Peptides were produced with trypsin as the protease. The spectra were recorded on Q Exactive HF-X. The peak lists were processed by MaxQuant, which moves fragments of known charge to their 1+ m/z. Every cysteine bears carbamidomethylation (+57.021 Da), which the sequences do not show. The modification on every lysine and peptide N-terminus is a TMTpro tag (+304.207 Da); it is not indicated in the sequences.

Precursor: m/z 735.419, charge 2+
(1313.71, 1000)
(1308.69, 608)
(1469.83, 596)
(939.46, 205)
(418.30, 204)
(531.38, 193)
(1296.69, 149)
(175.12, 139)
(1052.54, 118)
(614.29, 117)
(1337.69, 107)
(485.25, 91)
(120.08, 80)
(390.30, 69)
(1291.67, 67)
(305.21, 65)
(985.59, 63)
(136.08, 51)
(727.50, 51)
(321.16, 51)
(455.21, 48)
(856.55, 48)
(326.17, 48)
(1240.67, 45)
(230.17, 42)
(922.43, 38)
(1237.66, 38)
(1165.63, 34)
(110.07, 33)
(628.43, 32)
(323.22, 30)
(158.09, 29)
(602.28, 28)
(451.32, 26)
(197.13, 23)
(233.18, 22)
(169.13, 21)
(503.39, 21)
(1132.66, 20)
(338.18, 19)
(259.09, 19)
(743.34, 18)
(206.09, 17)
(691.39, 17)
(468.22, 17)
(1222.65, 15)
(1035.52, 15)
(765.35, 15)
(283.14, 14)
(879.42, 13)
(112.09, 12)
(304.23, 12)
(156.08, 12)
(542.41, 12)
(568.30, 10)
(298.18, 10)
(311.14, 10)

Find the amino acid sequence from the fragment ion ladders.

The precursor at m/z 735.419, charge 2+, has a neutral mass of 1468.823 Da.

y series, C-terminal end first, starting from the mass of water plus a proton (19.018):
y1 175.12: +156.10 = R
y2 338.18: +163.06 = Y
y3 485.25: +147.07 = F
y4 614.29: +129.04 = E
y5 743.34: +129.05 = E
y7 939.46: +196.12 = tentatively P + V, order unknown
y8 1052.54: +113.08 = L/I
Remaining mass between the last y ion and MH+: 417.29 = L/I with the terminal +304.21

b series, N-terminal residue first, counted from a proton (1.007):
b1 418.30: +417.29 = L/I with the terminal +304.21
b2 531.38: +113.08 = L/I
b3 628.43: +97.05 = P
b4 727.50: +99.07 = V
b5 856.55: +129.05 = E
b6 985.59: +129.04 = E
b7 1132.66: +147.07 = F
Step from the last b ion to MH+ less water: 319.16 = tentatively R + Y, order unknown

Spectrum assigned to LLPVEEFYR (calc. 1468.825 Da). The masses do not tell L from I, so that choice is not read from the ladders.

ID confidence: 0.99
Peak assignments:
ion	m/z
Imm-R-17	112.09
Imm-F	120.08
Imm-Y	136.08
y1-17	158.09
y1	175.12
whole tag	305.21
y2-17	321.16
int. PVE	326.17
y2	338.18
a1	390.30
b1	418.30
int. PVEE	455.21
y3-17	468.22
y3	485.25
a2	503.39
b2	531.38
int. PVEEF	602.28
y4	614.29
b3	628.43
b4	727.50
y5	743.34
int. PVEEFY	765.35
b5	856.55
y7-17	922.43
y7	939.46
b6	985.59
y8-17	1035.52
y8	1052.54
b7	1132.66
prec	1469.83